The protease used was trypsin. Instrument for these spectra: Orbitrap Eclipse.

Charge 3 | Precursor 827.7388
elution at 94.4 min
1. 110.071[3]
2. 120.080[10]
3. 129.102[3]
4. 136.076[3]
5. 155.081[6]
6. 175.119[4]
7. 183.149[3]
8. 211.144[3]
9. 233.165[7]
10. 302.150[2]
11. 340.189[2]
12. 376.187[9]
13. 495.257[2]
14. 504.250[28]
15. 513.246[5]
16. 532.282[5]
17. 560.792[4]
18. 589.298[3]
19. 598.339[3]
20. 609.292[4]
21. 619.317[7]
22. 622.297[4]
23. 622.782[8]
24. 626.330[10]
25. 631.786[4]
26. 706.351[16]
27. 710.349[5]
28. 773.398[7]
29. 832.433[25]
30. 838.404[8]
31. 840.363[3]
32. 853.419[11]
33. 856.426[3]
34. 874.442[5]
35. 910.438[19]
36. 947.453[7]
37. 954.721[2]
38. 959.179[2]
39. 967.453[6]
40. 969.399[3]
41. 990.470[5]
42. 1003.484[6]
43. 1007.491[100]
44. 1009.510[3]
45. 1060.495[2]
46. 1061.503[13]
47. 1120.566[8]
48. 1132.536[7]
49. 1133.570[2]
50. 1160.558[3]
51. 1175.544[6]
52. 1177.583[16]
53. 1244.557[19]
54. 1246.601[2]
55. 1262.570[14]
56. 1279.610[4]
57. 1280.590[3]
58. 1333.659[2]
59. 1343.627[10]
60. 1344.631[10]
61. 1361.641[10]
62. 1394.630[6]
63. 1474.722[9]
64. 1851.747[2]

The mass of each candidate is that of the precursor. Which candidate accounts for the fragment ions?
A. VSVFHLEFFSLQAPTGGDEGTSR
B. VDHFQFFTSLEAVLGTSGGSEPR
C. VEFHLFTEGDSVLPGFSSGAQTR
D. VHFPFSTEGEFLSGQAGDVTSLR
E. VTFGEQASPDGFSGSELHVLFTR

The answer is C, VEFHLFTEGDSVLPGFSSGAQTR. Matched b and y ion counts: 2 for A, 1 for B, 21 for C, 2 for D and 2 for E.

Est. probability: 0.99
Fragment annotation: y(1) (175.119); y(5) (532.282); y(6) (619.317); y(7) (706.351); y(8) (853.419); y(9) (910.438); y(10) (1007.491); y(10) 2+ (504.250); y(11) (1120.566); y(11) 2+ (560.792); b(3) (376.187); b(4) (513.246); b(5) (626.330); b(6) (773.398); b(7) (874.442); b(8) (1003.484); b(10) (1175.544); b(11) (1262.570); b(11) 2+ (631.786); b(12) (1361.641); b(13) (1474.722); y(10)-NH3 (990.470); b(7)-H2O (856.426); b(11)-H2O (1244.557); b(11)-H2O 2+ (622.782); b(12)-H2O (1343.627); a(5) (598.339); PG internal (155.081); LP-CO internal (183.149); LP internal (211.144); PGF internal (302.150); H immonium (110.071); F immonium (120.080); b(12)-H2O isotope (1344.631)